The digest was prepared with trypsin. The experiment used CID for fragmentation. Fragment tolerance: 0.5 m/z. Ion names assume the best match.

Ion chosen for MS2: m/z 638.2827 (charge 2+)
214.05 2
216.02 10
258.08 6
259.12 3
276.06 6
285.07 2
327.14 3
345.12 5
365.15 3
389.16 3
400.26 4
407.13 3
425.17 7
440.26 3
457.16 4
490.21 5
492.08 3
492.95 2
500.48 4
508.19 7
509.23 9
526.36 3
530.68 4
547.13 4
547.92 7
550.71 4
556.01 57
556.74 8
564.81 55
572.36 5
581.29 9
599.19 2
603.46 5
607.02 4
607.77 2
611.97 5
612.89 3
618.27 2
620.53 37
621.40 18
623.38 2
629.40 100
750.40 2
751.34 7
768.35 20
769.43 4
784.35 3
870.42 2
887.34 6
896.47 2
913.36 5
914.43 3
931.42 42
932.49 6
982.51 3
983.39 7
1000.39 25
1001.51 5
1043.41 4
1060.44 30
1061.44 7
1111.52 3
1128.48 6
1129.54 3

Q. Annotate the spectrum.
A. 216.02 (b2+), 258.08 (y2-H2O+), 276.06 (y2+), 327.14 (b3-H2O+), 345.12 (b3+), 389.16 (y3+), 490.21 (b4-H2O+), 509.23 (y4-NH3+), 526.36 (y4+), 530.68 (y8++), 564.81 (b9++), 581.29 (y9++), 618.27 (b5-H2O+), 629.40 (precursor-H2O++), 751.34 (y6-NH3+), 768.35 (y6+), 769.43 (y6+ iso1), 887.34 (b7+), 913.36 (y7-H2O+), 931.42 (y7+), 932.49 (y7+ iso1), 982.51 (b8-H2O+), 983.39 (b8-NH3+), 1000.39 (b8+), 1001.51 (b8+ iso1), 1043.41 (y8-NH3+), 1060.44 (y8+), 1061.44 (y8+ iso1), 1111.52 (b9-NH3+), 1128.48 (b9+), 1129.54 (b9+ iso1)

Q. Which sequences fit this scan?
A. NTEYQNHIQE (confidence 99%)

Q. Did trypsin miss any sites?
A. No, none.

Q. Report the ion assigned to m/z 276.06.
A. That's y2+ at m/z 276.06, in other words the last 2 residues (QE), charge 1+.

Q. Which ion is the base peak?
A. At m/z 629.40 the ion is precursor-H2O++, which denotes the whole peptide after loss of water.

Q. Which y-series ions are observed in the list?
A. y2, y3, y4, y6, y7, y8 and y9.